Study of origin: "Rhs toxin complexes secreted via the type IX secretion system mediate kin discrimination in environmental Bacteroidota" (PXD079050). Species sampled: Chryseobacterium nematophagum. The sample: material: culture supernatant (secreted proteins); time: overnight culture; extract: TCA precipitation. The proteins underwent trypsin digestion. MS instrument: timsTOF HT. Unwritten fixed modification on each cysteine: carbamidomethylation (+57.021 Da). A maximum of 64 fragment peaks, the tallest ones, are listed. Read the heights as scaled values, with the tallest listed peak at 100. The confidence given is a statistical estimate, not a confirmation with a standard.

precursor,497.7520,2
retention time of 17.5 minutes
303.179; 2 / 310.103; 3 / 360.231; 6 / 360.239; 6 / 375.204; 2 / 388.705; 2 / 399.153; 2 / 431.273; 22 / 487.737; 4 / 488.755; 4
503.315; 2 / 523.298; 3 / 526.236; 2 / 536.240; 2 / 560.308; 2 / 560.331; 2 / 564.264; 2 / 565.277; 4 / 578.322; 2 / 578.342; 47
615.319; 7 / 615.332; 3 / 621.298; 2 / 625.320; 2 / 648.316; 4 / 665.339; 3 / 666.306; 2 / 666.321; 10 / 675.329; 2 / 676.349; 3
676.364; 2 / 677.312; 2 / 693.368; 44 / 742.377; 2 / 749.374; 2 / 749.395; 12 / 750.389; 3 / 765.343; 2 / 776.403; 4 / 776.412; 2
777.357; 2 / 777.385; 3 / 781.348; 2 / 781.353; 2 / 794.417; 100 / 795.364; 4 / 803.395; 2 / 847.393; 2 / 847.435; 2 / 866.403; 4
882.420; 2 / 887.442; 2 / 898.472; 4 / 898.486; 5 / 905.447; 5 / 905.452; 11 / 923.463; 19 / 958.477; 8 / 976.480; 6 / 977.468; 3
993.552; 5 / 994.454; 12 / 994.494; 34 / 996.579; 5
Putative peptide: AETDFAGRK
Reliability: very strong, 99%
Mods: none | Formula: C42H67N13O15 | Calculated mass: 993.4880 Da | Bonds covered: 6 of 8 | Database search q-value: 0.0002 | Precursor neutral mass: 993.489 Da
Peak assignments: 360.239 = y3; 388.705 = y7-H2O++; 399.153 = b4-H2O; 431.273 = y4; 578.342 = y5; 676.349 = y6-NH3; 693.368 = y6; 776.403 = y7-H2O; 777.385 = y7-NH3; 794.417 = y7; 905.447 = y8-H2O; 923.463 = y8; 994.494 = precursor